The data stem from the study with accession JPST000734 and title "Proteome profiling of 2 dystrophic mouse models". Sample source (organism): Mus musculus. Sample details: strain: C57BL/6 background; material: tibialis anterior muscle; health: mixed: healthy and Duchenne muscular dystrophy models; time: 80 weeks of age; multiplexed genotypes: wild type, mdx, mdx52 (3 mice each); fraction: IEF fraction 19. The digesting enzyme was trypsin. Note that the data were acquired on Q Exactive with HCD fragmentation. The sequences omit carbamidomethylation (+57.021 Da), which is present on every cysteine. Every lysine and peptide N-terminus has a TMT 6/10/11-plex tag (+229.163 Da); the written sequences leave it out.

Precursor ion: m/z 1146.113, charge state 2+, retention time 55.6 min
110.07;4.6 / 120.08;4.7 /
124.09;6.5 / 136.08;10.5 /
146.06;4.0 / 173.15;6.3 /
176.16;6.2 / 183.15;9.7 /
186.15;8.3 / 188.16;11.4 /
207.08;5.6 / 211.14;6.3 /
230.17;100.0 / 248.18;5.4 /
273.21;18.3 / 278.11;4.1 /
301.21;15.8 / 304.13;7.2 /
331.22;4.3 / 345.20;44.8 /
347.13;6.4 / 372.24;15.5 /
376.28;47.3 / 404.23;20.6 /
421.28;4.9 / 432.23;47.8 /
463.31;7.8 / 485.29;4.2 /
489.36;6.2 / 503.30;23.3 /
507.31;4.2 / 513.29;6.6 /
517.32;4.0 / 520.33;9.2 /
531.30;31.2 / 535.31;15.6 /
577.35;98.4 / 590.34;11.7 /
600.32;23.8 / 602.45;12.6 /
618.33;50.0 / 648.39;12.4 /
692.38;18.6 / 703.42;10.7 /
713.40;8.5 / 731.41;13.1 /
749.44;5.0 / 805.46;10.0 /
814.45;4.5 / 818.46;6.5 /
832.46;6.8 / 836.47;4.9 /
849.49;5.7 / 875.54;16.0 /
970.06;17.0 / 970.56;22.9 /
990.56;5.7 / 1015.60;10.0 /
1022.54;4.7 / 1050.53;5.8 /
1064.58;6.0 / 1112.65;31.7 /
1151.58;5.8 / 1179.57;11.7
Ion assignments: y1 +K 376.28; y2 +S 463.31; y3 +G 520.33; y4 +G 577.35; y5 +D 692.38; y6 +L 805.46; y8 +PL 1015.60; y9 +P 1112.65; b1 +D 345.20; b2 +S 432.23; b3 +V 531.30; b4 +S 618.33; b5 +I 731.41; b6 +T 832.46; b7 +W(+31.99) 1050.53; b8 +E 1179.57; b3-H2O 513.29; b4-H2O 600.32; b5-H2O 713.40; b6-H2O 814.45; a2 404.23; a3 503.30; a4 590.34; a5 703.42; a7 1022.54; a8 1151.58; PL-CO internal 183.15; PL internal 211.14; PPLL internal 421.28; cleaved tag 230.17
Proposed peptides: {"DSVSITW(+31.99)EPPLLDGGSK": "fairly confident, 90%"}
Modifications: dioxidation on W7; Calculated mass: 2290.2098 Da; Bonds covered: 15 of 16; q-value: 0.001; Stretches of unproven order: P10-L11